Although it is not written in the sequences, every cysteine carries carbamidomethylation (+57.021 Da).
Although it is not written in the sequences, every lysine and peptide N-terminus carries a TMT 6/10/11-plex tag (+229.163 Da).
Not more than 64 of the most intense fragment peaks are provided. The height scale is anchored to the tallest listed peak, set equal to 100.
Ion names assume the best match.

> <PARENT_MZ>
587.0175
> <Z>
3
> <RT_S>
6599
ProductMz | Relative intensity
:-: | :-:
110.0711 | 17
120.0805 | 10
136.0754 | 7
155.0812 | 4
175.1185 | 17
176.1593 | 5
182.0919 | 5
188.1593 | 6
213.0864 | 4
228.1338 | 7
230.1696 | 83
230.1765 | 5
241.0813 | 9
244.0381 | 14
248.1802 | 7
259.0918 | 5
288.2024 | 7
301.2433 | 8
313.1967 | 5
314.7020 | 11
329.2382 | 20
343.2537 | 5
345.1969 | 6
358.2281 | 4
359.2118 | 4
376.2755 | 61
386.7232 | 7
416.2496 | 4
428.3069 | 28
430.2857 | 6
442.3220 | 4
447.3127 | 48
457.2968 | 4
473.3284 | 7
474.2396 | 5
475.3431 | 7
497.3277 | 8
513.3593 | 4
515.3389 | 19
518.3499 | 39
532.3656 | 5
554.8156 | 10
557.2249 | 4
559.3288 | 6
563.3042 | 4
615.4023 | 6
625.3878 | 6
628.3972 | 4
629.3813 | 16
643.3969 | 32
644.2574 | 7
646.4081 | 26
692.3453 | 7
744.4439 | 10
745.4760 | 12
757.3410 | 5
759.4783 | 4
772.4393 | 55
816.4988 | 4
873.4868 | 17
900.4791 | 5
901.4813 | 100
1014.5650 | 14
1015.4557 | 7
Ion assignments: 228.1338 internal-VQ | 230.1696 intact tag | 241.0813 internal-EE-H2O | 259.0918 internal-EE | 301.2433 a1 | 329.2382 b1 | 376.2755 y1 | 428.3069 b2 | 430.2857 y2-NH3 | 447.3127 y2 | 497.3277 b3-H2O | 515.3389 b3 | 518.3499 y3 | 615.4023 a4 | 625.3878 b4-H2O | 628.3972 y4-H2O | 629.3813 y4-NH3 | 643.3969 b4 | 646.4081 y4 | 744.4439 a5 | 745.4760 y5 | 772.4393 b5 | 873.4868 a6 | 901.4813 b6 | 1014.5650 b7
Rank 1: VVSQEEIVQAAK
Assignment confidence: very strong
Mods: only the fixed ones
Elemental formula: C72[13C]8H137N17[15N]2O24
Calculated monoisotopic mass: 1758.0293 Da
Explained intensity: 72%
Measured neutral mass: 1758.031 Da
Residues whose order the peaks leave open: none

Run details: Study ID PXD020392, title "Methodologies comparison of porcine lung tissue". The origin of the sample is Sus scrofa domesticus. Conditions of this sample: material: lung tissue; tmt mix: control and hydrogen sulfide inhalation lung samples; fraction: fraction 4. The proteins had been digested by trypsin. The instrument was Orbitrap Fusion Lumos, and the fragmentation method was HCD.